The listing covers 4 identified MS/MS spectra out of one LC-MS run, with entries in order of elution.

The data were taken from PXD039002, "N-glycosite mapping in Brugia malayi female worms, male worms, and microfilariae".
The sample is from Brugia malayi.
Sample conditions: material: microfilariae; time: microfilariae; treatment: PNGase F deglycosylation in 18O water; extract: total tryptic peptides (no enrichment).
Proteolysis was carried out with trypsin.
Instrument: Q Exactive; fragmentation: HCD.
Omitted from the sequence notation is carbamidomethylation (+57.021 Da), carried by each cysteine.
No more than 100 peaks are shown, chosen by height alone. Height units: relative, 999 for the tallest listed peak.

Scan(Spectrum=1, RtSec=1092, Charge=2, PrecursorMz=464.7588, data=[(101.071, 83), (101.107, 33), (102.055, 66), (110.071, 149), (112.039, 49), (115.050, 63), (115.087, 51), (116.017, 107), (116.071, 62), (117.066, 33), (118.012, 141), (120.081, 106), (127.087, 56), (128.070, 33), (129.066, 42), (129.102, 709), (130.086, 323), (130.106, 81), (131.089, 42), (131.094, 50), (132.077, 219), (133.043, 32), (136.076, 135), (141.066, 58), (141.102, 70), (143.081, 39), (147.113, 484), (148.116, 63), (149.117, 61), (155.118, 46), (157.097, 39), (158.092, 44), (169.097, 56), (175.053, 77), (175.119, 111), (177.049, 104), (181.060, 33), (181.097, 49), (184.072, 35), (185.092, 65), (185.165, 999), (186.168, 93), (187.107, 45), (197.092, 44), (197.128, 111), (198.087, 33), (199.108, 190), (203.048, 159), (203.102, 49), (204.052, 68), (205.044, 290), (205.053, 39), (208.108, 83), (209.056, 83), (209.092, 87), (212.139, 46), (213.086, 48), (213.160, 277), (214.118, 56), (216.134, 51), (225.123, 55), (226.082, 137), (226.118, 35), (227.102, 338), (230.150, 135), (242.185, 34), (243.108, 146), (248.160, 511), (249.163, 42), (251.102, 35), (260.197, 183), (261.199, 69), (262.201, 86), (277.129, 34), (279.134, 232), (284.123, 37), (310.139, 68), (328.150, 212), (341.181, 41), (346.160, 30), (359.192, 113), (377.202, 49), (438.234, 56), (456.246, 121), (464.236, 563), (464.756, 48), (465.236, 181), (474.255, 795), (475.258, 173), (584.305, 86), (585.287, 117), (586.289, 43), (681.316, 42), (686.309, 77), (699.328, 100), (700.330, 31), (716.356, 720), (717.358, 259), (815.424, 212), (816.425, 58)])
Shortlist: {"IVNQPETK": "near certain"}
Protein match: Uridine 5'-monophosphate synthase (bma-umps-1, A0A0J9Y162)
Order not fixed by the main ion series: N3-Q4
Annotation: y1 (147.11), y2 (248.16), y3 (377.20), y4 (474.26), y6 (716.36), y7 (815.42), b2 (213.16), y1-H2O (129.10), y1-NH3 (130.09), y2-H2O (230.15), y3-H2O (359.19), y5-H2O (584.31), y5-NH3 (585.29), y6-NH3 (699.33), b4-NH3 (438.23), a2 (185.17), parent-NH3(2+) (456.25), parent(2+) (464.76), internal-PE-CO (199.11), internal-PE-H2O (209.09), internal-VN (214.12), internal-QP (226.12), internal-PE (227.10), internal-NQ (243.11), internal-PET-H2O (310.14), internal-PET (328.15), Q immonium (101.07), K immonium (101.11), E immonium (102.06), y1-H2O+i (130.11), y1-NH3+i (131.09), y1+i (148.12), a2+i (186.17), y2+i (249.16), y4+i (475.26), y5-NH3+i (586.29), y6-NH3+i (700.33), y6+i (717.36), y7+i (816.43)

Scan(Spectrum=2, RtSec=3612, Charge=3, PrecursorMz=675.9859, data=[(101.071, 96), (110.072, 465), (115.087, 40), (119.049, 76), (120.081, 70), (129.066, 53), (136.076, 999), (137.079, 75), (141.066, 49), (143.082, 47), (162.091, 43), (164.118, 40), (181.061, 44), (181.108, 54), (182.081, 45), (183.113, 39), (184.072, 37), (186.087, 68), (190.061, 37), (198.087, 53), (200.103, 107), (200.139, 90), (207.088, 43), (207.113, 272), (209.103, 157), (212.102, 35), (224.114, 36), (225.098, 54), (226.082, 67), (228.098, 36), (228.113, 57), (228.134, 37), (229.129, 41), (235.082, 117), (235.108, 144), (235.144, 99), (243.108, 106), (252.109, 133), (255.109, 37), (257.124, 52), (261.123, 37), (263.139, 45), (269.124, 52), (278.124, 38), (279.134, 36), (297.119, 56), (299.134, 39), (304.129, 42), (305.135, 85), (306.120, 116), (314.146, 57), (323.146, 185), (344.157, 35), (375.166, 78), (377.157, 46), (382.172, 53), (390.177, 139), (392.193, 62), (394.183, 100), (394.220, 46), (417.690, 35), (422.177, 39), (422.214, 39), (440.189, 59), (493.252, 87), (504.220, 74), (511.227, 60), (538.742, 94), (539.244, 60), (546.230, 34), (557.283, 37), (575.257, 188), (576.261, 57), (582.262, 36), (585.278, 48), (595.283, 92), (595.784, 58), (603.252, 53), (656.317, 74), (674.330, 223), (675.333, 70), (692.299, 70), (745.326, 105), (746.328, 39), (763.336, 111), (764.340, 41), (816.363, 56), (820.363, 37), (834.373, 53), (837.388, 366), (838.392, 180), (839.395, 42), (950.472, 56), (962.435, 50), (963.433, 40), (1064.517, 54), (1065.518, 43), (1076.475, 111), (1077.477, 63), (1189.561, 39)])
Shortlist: {"YAGGAGSGAAAQNLYVANHAY": "near certain"}
Protein match: Fructose-bisphosphate aldolase (bma-aldo-1, A0A0H5S7G0)
Order not fixed by the main ion series: Y1-A2, G3-A9, H19-A20
Annotation: y1 (182.08), y3 (390.18), y4 (504.22), y5 (575.26), y6 (674.33), y7 (837.39), y8 (950.47), y9 (1064.52), b2 (235.11), b9 (692.30), b10 (763.34), b11 (834.37), b12 (962.44), b13 (1076.48), b14 (1189.56), y7-NH3 (820.36), b7-H2O (546.23), b8-H2O (603.25), b10-H2O (745.33), b11-H2O (816.36), a2 (207.11), internal-AA-CO (115.09), internal-AG (129.07), internal-AA (143.08), internal-HA-CO (181.11), internal-AN (186.09), internal-AQ (200.10), internal-NL-CO (200.14), internal-HA (209.10), internal-NH-CO (224.11), internal-NL (228.13), internal-YV-CO (235.14), internal-QN (243.11), internal-NH (252.11), internal-AGGA (257.12), internal-YV (263.14), internal-AQN (314.15), internal-ANH (323.15), internal-ANHA (394.18), internal-VANH (422.21), Q immonium (101.07), H immonium (110.07), Y immonium (136.08), Y immonium+i (137.08), y5+i (576.26), y6+i (675.33), b10-H2O+i (746.33), b10+i (764.34), y7+i (838.39), y7+2i (839.40), b12+i (963.43), y9+i (1065.52), b13+i (1077.48)

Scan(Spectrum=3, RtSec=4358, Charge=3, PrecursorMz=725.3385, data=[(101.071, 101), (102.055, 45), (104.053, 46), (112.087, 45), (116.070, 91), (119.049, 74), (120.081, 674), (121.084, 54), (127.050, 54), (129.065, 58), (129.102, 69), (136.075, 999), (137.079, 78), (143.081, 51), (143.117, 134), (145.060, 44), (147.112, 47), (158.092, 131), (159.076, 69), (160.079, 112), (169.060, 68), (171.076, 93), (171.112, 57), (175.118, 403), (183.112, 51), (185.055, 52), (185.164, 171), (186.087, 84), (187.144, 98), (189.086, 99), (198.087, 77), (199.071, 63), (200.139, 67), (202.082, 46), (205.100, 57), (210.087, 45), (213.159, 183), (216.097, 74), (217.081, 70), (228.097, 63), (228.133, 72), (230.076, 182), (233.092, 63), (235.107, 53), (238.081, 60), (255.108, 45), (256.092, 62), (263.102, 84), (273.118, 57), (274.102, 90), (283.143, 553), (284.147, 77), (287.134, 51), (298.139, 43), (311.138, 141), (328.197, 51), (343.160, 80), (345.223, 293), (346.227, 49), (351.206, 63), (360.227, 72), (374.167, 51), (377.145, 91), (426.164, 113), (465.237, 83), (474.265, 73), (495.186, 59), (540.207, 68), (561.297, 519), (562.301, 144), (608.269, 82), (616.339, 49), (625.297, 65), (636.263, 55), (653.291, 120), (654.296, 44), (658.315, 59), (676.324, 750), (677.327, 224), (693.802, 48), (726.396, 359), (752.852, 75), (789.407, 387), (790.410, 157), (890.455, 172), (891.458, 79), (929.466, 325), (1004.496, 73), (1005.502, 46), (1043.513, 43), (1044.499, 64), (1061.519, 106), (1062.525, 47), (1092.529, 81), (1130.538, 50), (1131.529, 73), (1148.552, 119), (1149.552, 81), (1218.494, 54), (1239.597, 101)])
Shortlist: {"YFDNLSTGQSGNTLDSEGIR": "near certain"}
Order not fixed by the main ion series: Y1-F2, S6-Q9, G18-I19
Annotation: y1 (175.12), y3 (345.22), y4 (474.27), y5 (561.30), y6 (676.32), y7 (789.41), y8 (890.46), y9 (1004.50), y10 (1061.52), y11 (1148.55), b2 (311.14), b3 (426.16), b4 (540.21), b5 (653.29), y1-NH3 (158.09), y3-NH3 (328.20), y6-H2O (658.32), y10-H2O (1043.51), y10-NH3 (1044.50), y11-H2O (1130.54), y11-NH3 (1131.53), y15-NH3(2+) (752.85), b5-NH3 (636.26), a2 (283.14), a5 (625.30), internal-SG-H2O (127.05), internal-GI-CO (143.12), internal-SG (145.06), internal-TG (159.08), internal-ST-H2O (171.08), internal-GI (171.11), internal-GQ (186.09), internal-ST (189.09), internal-QS-H2O (198.09), internal-SE-H2O (199.07), internal-NL-CO (200.14), internal-DN-CO (202.08), internal-QS (216.10), internal-SE (217.08), internal-NL (228.13), internal-DN (230.08), internal-FD-CO (235.11), internal-GQS-H2O (255.11), internal-SEG-H2O (256.09), internal-FD (263.10), internal-GQS (273.12), internal-SEG (274.10), internal-TGQ (287.13), internal-DNL (343.16), internal-STGQ (374.17), internal-FDN (377.15), Q immonium (101.07), E immonium (102.06), R-NH3 immonium (112.09), F immonium (120.08), Y immonium (136.08), F immonium+i (121.08), Y immonium+i (137.08), a2+i (284.15), y3+i (346.23), y5+i (562.30), b5+i (654.30), y6+i (677.33), y7+i (790.41), y8+i (891.46), y9+i (1005.50), y10+i (1062.53), y11+i (1149.55)

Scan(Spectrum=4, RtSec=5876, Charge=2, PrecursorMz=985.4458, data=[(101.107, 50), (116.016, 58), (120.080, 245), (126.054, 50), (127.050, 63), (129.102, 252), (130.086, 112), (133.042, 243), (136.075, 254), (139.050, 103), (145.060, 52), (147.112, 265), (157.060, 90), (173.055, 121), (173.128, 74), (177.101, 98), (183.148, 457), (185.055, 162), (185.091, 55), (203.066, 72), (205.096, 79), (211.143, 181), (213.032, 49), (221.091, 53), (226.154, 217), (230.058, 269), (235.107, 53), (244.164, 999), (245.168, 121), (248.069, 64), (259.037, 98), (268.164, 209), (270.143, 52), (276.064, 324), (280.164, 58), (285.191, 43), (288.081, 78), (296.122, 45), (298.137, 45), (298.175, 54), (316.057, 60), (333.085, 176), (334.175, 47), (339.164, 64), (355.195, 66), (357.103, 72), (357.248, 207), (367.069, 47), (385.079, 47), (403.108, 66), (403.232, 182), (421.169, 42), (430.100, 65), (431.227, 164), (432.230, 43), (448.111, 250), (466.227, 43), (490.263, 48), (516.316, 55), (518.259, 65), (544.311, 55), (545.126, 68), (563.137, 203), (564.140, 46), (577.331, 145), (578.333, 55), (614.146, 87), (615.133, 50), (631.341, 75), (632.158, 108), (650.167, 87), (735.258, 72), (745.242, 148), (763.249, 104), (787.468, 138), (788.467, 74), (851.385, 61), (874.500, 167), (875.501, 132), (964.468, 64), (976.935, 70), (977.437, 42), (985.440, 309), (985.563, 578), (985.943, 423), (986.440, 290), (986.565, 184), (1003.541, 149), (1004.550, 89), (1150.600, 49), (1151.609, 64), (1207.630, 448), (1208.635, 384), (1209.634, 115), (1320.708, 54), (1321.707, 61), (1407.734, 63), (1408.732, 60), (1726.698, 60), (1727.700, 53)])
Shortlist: {"CDGDDSIGFESPIGYIPK": "near certain"}
Protein match: Phosphoenolpyruvate carboxykinase [GTP] (bma-pck-1, A0A0J9XT10)
Order not fixed by the main ion series: C1-D2, P12-I13, G14-Y15
Annotation: y1 (147.11), y2 (244.16), y3 (357.25), y5 (577.33), y7 (787.47), y8 (874.50), y9 (1003.54), y10 (1150.60), y11 (1207.63), y12 (1320.71), y13 (1407.73), b2 (276.06), b3 (333.09), b4 (448.11), b5 (563.14), b6 (650.17), b7 (763.25), y1-H2O (129.10), y1-NH3 (130.09), y2-H2O (226.15), b4-H2O (430.10), b5-H2O (545.13), b6-H2O (632.16), b7-H2O (745.24), a1 (133.04), a2 (248.07), a7 (735.26), parent-NH3(2+) (976.94), parent(2+) (985.44), internal-DG-CO (145.06), internal-DG (173.06), internal-GF-CO (177.10), internal-PI-CO (183.15), internal-DS-H2O (185.06), internal-SP (185.09), internal-DS (203.07), internal-GF (205.10), internal-PI (211.14), internal-GY (221.09), internal-PIG (268.16), internal-SPI-H2O (280.16), internal-DGD (288.08), internal-SPI (298.18), internal-IGY (334.18), internal-SPIG (355.20), internal-DGDD (403.11), internal-GFES (421.17), internal-PIGY (431.23), internal-PIGYI (544.31), K immonium (101.11), F immonium (120.08), Y immonium (136.08), y2+i (245.17), internal-PIGY+i (432.23), b5+i (564.14), y5+i (578.33), y7+i (788.47), y8+i (875.50), parent-NH3(2+)+i (977.44), parent(2+)+i (985.94), parent(2+)+2i (986.44), y9+i (1004.55), y10+i (1151.61), y11+i (1208.64), y11+2i (1209.63), y12+i (1321.71), y13+i (1408.73)